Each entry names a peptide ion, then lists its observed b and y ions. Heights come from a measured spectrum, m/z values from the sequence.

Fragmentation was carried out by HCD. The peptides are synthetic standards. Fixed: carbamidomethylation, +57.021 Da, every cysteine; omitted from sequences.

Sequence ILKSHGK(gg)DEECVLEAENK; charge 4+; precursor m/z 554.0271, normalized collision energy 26
147.113 5.00 (y1+)
227.175 20.00 (b2+)
231.121 2.00 (y4++)
261.156 16.00 (y2+)
295.643 2.00 (y5++)
352.185 18.01 (y6++)
390.198 9.00 (y3+)
461.235 46.00 (y4+)
471.226 45.00 (b11+++)
481.734 3.00 (y8++)
504.249 18.01 (b12+++)
541.943 6.00 (b13+++)
561.799 3.00 (b9++)
584.958 5.00 (b14+++)
590.278 100.00 (y5+)
591.269 27.00 (y14+++)
626.320 11.00 (b10++)
662.978 23.00 (y16+++)
700.672 34.01 (y17+++)
703.362 93.02 (y6+)
706.335 87.01 (b11++)
755.870 95.02 (b12++)
802.430 15.00 (y7+)
812.412 14.00 (b13++)
876.933 3.00 (b14++)
962.461 3.00 (y8+)

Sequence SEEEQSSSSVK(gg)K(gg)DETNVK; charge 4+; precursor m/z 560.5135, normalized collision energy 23
147.113 3.00 (y1+)
217.082 43.99 (b2+)
346.124 6.00 (b3+)
461.272 3.00 (y4+)
474.243 7.00 (y7++)
475.167 9.00 (b4+)
488.255 9.00 (y11+++)
512.237 3.00 (b12+++)
517.265 13.00 (y12+++)
546.276 8.00 (y13+++)
550.580 3.00 (b13+++)
588.962 8.00 (y14+++)
590.314 6.00 (y5+)
595.312 21.00 (y8++)
603.226 17.00 (b5+)
631.976 3.00 (y15+++)
644.846 18.99 (y9++)
674.991 41.99 (y16+++)
688.362 45.00 (y10++)
690.258 9.00 (b6+)
705.341 13.00 (y6+)
718.005 5.00 (y17+++)
731.878 100.00 (y11++)
775.394 47.00 (y12++)
818.910 38.99 (y13++)
882.940 4.00 (y14++)
947.479 5.00 (y7+)

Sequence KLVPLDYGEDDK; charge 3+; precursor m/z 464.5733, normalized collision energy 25
147.113 5.00 (y1+)
219.657 1.00 (b4++)
242.186 4.00 (b2+)
262.140 18.01 (y2+)
282.119 2.00 (y5++)
333.713 1.00 (b6++)
341.255 56.01 (b3+)
363.651 25.00 (y6++)
377.167 15.00 (y3+)
438.307 41.99 (b4+)
506.209 14.00 (y4+)
526.233 13.00 (y9++)
551.392 18.99 (b5+)
563.231 100.00 (y5+)
666.419 75.00 (b6+)
726.294 47.00 (y6+)
829.482 2.00 (b7+)
841.321 42.99 (y7+)
954.405 4.00 (y8+)

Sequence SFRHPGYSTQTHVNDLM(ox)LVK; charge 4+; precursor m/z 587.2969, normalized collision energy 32
147.113 40.55 (y1+)
246.181 13.51 (y2+)
264.638 8.11 (b4++)
341.675 29.74 (b6++)
359.265 5.40 (y3+)
391.209 32.42 (b3+)
423.206 16.21 (b7++)
466.722 5.40 (b8++)
467.222 18.92 (b12+++)
528.268 100.00 (b4+)
542.795 5.40 (y9++)
576.601 43.24 (b15+++)
581.275 13.51 (b10++)
606.973 64.84 (y16+++)
614.296 18.92 (b16+++)
619.385 10.81 (y5+)
631.799 16.21 (b11++)
663.307 13.51 (b17+++)
682.342 5.40 (b6+)
700.329 8.11 (b12++)
707.872 8.11 (y12++)
751.388 18.92 (y13++)
806.884 5.40 (b14++)
832.919 13.51 (y14++)
845.405 5.40 (b7+)
848.455 18.92 (y7+)
861.430 24.33 (y15++)
864.398 27.03 (b15++)
909.956 5.40 (y16++)
920.940 21.62 (b16++)
947.523 16.21 (y8+)
994.458 16.21 (b17++)

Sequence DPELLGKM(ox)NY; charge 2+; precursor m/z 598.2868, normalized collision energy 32
182.081 17.00 (y1+)
213.087 28.00 (b2+)
296.124 4.00 (y2+)
342.130 100.00 (b3+)
443.159 10.00 (y3+)
455.214 31.01 (b4+)
540.773 4.00 (y9++)
568.298 12.00 (b5+)
571.254 8.00 (y4+)
625.319 4.00 (b6+)
628.276 43.99 (y5+)
741.360 36.01 (y6+)
753.414 4.00 (b7+)
854.444 16.00 (y7+)
900.450 8.00 (b8+)
983.487 6.00 (y8+)
1014.492 3.00 (b9+)

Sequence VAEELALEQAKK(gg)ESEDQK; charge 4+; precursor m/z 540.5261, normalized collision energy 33
147.113 15.00 (y1+)
171.113 52.00 (b2+)
275.171 60.99 (y2+)
300.155 14.00 (b3+)
390.198 18.01 (y3+)
429.198 21.00 (b4+)
489.230 5.00 (y7++)
516.262 5.00 (y12+++)
519.241 9.00 (y4+)
539.941 3.00 (y13+++)
542.282 18.99 (b5+)
553.278 23.00 (y8++)
577.635 2.00 (y14+++)
588.796 42.99 (y9++)
606.273 31.01 (y5+)
613.319 28.00 (b6+)
652.826 38.99 (y10++)
717.347 100.00 (y11++)
726.403 4.00 (b7+)
735.316 22.00 (y6+)
773.889 87.99 (y12++)
809.408 87.01 (y13++)
865.950 39.99 (y14++)
930.471 32.01 (y15++)
977.453 29.00 (y7+)
1105.548 13.00 (y8+)
1176.585 11.00 (y9+)
1304.644 2.00 (y10+)

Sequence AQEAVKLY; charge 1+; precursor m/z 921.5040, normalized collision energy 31
200.103 46.00 (b2+)
295.165 4.00 (y2+)
329.146 47.00 (b3+)
400.183 100.00 (b4+)
423.260 62.01 (y3+)
499.251 49.00 (b5+)
522.329 12.00 (y4+)
593.366 6.00 (y5+)
627.346 11.00 (b6+)
722.408 25.00 (y6+)
740.430 62.99 (b7+)

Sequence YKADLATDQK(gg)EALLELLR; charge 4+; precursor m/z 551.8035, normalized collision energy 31
175.119 16.00 (y1+)
201.147 2.00 (y3++)
288.203 18.01 (y2+)
292.166 7.00 (b2+)
322.211 11.00 (y5++)
363.203 2.00 (b3+)
382.203 2.00 (b7++)
401.287 39.99 (y3+)
439.716 2.00 (b8++)
478.230 7.00 (b4+)
503.746 2.00 (b9++)
530.330 100.00 (y4+)
591.314 17.00 (b5+)
599.861 6.00 (y9++)
624.815 5.00 (b10++)
643.414 58.01 (y5+)
662.351 18.01 (b6+)
663.891 2.00 (y10++)
689.336 7.00 (b11++)
721.404 5.00 (y11++)
724.854 31.01 (b12++)
756.498 12.00 (y6+)
763.398 12.00 (b7+)
771.928 8.00 (y12++)
781.396 27.00 (b13++)
827.535 8.00 (y7+)
837.938 3.00 (b14++)
878.425 7.00 (b8+)
902.460 2.00 (b15++)
956.578 4.00 (y8+)
1006.484 4.00 (b9+)